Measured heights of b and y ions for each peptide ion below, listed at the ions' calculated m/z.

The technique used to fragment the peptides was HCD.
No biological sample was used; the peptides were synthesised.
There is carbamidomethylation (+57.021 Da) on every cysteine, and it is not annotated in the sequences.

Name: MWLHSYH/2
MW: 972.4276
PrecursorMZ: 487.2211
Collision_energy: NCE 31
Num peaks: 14
156.077 95 y1+
272.119 20 y4++
318.127 82 b2+
319.140 44 y2+
328.661 20 y5++
406.172 71 y3+
421.701 32 y6++
431.211 5 b3+
543.231 93 y4+
568.270 5 b4+
655.302 5 b5+
656.315 100 y5+
818.365 1 b6+
842.394 34 y6+

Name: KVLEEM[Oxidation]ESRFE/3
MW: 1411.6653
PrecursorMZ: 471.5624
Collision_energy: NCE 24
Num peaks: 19
148.060 25 y1+
228.171 11 b2+
295.129 11 y2+
300.174 4 b5++
341.255 25 b3+
373.691 17 b6++
407.674 33 y6++
438.213 23 b7++
451.230 17 y3+
470.297 19 b4+
536.716 5 y8++
538.262 83 y4+
559.779 13 b9++
593.258 6 y9++
599.340 48 b5+
633.313 10 b10++
667.305 100 y5+
746.375 13 b6+
814.340 5 y6+

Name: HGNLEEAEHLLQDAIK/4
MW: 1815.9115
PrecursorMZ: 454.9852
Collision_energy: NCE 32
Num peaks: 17
147.113 41 y1+
195.088 34 b2+
260.197 12 y2+
309.131 88 b3+
331.234 14 y3+
422.215 100 b4+
446.261 12 y4+
469.277 30 y8++
509.223 7 b9++
551.257 16 b5+
569.317 22 y10++
574.320 10 y5+
633.838 21 y11++
687.404 26 y6+
698.359 4 y12++
800.488 21 y7+
937.547 9 y8+

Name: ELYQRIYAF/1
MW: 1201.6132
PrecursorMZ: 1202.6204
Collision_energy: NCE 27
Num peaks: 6
669.372 13 y5+
690.357 56 b5+
803.441 32 b6+
966.504 17 b7+
1037.542 88 b8+
1073.578 100 y8+

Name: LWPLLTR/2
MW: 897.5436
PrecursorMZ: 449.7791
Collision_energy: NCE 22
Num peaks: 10
175.119 1 y1+
276.167 1 y2+
300.171 27 b2+
300.197 38 y5++
389.251 2 y3+
393.237 3 y6++
397.223 1 b3+
502.335 2 y4+
599.388 100 y5+
785.467 1 y6+

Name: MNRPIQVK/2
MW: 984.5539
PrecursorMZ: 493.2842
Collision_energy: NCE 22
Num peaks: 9
147.113 69 y1+
246.181 42 y2+
370.697 36 b6++
402.192 20 b3+
420.231 27 b7++
584.377 18 y5+
612.329 19 b5+
740.387 78 b6+
839.456 100 b7+

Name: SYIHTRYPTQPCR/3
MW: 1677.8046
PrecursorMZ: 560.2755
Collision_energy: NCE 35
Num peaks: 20
175.119 10 y1+
216.605 2 y3++
251.103 28 b2+
335.150 1 y2+
364.187 1 b3+
379.701 6 b6++
432.202 16 y3+
461.233 1 b7++
501.246 3 b4+
509.759 1 b8++
539.267 10 y8++
560.283 42 b9++
589.790 52 y9++
602.293 2 b5+
658.320 100 y10++
661.309 5 y5+
714.862 45 y11++
758.361 9 y6+
796.394 2 y12++
921.425 6 y7+